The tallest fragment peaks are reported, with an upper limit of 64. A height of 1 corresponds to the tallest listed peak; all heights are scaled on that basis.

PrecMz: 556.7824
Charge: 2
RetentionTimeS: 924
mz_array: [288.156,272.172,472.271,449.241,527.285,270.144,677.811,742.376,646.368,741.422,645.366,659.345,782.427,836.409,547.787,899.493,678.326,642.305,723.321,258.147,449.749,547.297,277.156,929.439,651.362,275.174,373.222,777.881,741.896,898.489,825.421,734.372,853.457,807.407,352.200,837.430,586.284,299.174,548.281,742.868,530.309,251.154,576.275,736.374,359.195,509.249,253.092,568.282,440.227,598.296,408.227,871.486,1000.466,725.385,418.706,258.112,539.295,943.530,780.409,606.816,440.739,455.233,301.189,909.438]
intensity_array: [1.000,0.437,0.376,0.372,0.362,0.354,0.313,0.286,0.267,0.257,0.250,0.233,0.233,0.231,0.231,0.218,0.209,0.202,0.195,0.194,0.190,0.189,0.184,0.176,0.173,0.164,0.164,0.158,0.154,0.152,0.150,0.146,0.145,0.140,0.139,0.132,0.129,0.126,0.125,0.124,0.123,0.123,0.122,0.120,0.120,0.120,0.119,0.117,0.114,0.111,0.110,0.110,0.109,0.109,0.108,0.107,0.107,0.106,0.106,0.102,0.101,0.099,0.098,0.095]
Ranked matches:
* GAVAEGTPAAPAT (leaning)
Precursor neutral mass: 1111.550 Da
Annotation: 258.112 (int. AEG); 270.144 (y3-H2O); 288.156 (y3); 299.174 (b4); 359.195 (y4); 408.227 (int. PAAPA); 527.285 (y6); 547.787 (prec-H2O^2+); 548.281 (prec-NH3^2+); 568.282 (b7-H2O); 586.284 (b7); 736.374 (b9-H2O); 807.407 (b10-H2O); 825.421 (b10)

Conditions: Source organism: Myxococcus xanthus DK 1622. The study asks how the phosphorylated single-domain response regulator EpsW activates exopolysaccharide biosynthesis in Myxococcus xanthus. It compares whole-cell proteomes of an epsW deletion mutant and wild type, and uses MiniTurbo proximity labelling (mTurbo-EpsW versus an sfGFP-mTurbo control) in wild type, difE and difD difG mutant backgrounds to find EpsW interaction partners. The sample: strain: DK1622 background; material: cells. The protease used was trypsin. Note that the data were acquired on Orbitrap Exploris 480 with HCD fragmentation.